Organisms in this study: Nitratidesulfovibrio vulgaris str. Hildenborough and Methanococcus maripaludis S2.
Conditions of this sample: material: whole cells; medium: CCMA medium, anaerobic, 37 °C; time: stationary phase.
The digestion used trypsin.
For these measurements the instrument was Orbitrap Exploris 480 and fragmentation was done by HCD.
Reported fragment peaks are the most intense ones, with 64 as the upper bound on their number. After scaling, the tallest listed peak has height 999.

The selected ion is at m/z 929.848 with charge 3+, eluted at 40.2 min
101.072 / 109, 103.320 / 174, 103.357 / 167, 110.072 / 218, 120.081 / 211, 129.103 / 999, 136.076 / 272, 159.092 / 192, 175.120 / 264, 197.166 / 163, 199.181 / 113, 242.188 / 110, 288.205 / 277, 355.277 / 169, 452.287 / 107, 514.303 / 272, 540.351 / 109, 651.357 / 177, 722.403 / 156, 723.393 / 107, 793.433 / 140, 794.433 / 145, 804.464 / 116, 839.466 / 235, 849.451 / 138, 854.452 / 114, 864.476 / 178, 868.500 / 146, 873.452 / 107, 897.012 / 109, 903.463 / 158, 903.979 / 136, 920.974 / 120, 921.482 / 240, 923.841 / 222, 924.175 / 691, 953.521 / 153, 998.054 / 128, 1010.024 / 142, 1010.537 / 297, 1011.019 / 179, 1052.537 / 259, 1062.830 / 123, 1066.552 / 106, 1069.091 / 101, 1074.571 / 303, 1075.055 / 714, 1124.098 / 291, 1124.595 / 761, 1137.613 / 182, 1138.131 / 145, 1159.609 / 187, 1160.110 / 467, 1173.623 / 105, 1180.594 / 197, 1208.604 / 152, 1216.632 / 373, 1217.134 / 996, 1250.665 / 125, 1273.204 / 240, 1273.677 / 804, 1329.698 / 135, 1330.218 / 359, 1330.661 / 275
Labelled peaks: [(101.072, "immonium Q"), (110.072, "immonium H"), (175.120, "y1"), (242.188, "b2"), (288.205, "y2"), (355.277, "b3"), (452.287, "b4-NH3"), (514.303, "y4"), (540.351, "b5"), (651.357, "y5"), (722.403, "y6"), (793.433, "y7"), (804.464, "b14(2+)"), (849.451, "y23(3+)"), (854.452, "y15(2+)"), (864.476, "y8"), (868.500, "b15(2+)"), (897.012, "b16(2+)"), (903.979, "y16(2+)"), (923.841, "p-H2O(3+)"), (924.175, "p-NH3(3+)"), (953.521, "b17-H2O(2+)"), (998.054, "b18(2+)"), (1010.537, "y18(2+)"), (1052.537, "y10"), (1066.552, "y19-NH3(2+)"), (1069.091, "b20(2+)"), (1075.055, "y19(2+)"), (1124.595, "y20(2+)"), (1137.613, "b21(2+)"), (1160.110, "y21(2+)"), (1180.594, "y11"), (1208.604, "y22-NH3(2+)"), (1217.134, "y22(2+)"), (1250.665, "b23(2+)"), (1273.677, "y23(2+)"), (1330.218, "y24(2+)")]
Suggested sequence: KLINAVENVVREQ[+0.9840]LQGMAAAHPELR
Certainty: 90%
Mods: deamidation on Q13 | Formula: C120H203N37O37S | Theoretical neutral mass: 2786.4861 Da | Matched intensity: 62% | Cleavages seen: 19 of 24 | From protein: phosphoenolpyruvate--glycerone phosphotransferase (DVU_0979, Q72DF0) | Protein positions: 3-27